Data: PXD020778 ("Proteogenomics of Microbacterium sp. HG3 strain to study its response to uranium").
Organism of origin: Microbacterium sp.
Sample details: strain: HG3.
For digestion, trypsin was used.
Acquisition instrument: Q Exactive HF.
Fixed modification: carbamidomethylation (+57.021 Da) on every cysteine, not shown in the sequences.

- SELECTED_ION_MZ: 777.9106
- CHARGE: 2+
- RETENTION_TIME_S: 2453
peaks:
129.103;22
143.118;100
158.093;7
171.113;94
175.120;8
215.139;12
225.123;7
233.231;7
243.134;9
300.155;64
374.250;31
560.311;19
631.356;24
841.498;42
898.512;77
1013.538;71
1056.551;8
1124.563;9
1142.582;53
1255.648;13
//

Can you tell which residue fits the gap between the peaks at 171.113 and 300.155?
Delta = 129.042; match: glutamate (E) (residue mass 129.043).

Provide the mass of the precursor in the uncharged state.
By the relation M = (m/z − 1.00728) × 2, M is 1553.807 Da.

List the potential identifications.
  GIELEDGPIAADKAR [0.99]

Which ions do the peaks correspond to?
143.118 a2
158.093 y1-NH3
171.113 b2
175.120 y1
215.139 int IE-CO
225.123 int IE-H2O
243.134 int IE
300.155 b3
374.250 y3
560.311 y5
631.356 y6
841.498 y8
898.512 y9
1013.538 y10
1124.563 y11-H2O
1142.582 y11
1255.648 y12

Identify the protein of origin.
rRNA pseudouridine synthase (NMQ05_06835, A0ACD4B9X4, Microbacterium maritypicum), residues 168 to 182 (not unique: other genes encoding it, 3).

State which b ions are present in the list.
b2 and b3.